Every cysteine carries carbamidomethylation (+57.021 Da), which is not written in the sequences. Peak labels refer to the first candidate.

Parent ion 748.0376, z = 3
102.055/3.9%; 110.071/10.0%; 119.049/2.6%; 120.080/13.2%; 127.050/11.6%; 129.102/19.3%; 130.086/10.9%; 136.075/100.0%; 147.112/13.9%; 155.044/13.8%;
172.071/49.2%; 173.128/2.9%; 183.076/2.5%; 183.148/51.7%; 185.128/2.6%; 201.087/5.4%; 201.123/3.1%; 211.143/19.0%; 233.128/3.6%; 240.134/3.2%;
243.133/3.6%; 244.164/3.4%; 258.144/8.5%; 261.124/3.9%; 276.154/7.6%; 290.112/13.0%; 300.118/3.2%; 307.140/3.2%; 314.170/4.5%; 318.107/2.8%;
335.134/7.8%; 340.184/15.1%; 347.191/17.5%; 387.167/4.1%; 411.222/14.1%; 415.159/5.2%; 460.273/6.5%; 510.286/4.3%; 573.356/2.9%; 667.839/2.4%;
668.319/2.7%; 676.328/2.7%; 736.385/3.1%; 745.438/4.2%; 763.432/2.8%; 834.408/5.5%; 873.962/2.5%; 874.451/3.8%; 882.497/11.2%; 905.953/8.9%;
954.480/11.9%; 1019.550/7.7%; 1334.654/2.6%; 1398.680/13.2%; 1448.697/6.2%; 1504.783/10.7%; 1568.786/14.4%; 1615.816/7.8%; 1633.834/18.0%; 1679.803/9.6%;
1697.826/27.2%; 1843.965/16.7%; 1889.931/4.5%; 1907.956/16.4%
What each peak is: 147.11 (y(1)) | 276.15 (y(2)) | 347.19 (y(3)) | 460.27 (y(4)) | 573.36 (y(5)) | 745.44 (y(7)) | 882.50 (y(8)) | 1019.55 (y(9)) | 510.29 (y(9)^2+) | 1398.68 (y(12)) | 1568.79 (y(14)) | 1697.83 (y(15)) | 905.95 (y(16)^2+) | 1907.96 (y(17)) | 954.48 (y(17)^2+) | 172.07 (b(2)) | 335.13 (b(3)) | 129.10 (y(1)-18) | 130.09 (y(1)-17) | 258.14 (y(2)-18) | 1504.78 (y(14)-64) | 1633.83 (y(15)-64) | 1679.80 (y(15)-18) | 873.96 (y(16)-64^2+) | 1843.97 (y(17)-64) | 1889.93 (y(17)-18) | 155.04 (b(2)-17) | 318.11 (b(3)-17) | 415.16 (b(4)-17) | 307.14 (a(3)) | 173.13 (internal VT-28) | 183.08 (internal EA-18) | 183.15 (internal PI-28) | 185.13 (internal AL) | 201.09 (internal EA) | 201.12 (internal VT) | 211.14 (internal PI) | 233.13 (internal YP-28) | 243.13 (internal IE) | 261.12 (internal YP) | 314.17 (internal IEA) | 340.18 (internal PIE) | 411.22 (internal PIEA) | 102.06 (immonium E) | 110.07 (immonium H) | 136.08 (immonium Y)
ID: GNYPIEAVTMM[Oxidation]HHTALLAEK
Certainty: 0.60
Could also be: GNYPIEAVTM[Oxidation]MHHTALLAEK (prob. 0.35)
Too few site-determining ions to place the modification firmly.
Protein match: Pyruvate kinase (DASC09_000290, A0AAV5QDD5)
Protein positions: 343-362

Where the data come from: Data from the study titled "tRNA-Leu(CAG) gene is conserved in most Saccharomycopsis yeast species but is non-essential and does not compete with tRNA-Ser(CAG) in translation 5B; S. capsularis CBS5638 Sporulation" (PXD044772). The origin of the sample is Saccharomycopsis capsularis. The sample: strain: CBS5638; material: cells; treatment: sporulation; time: 24 days; medium: YM agar. The peptides result from digestion with trypsin. Source instrument: Q Exactive. Note that fragments of known charge are reported as if singly charged.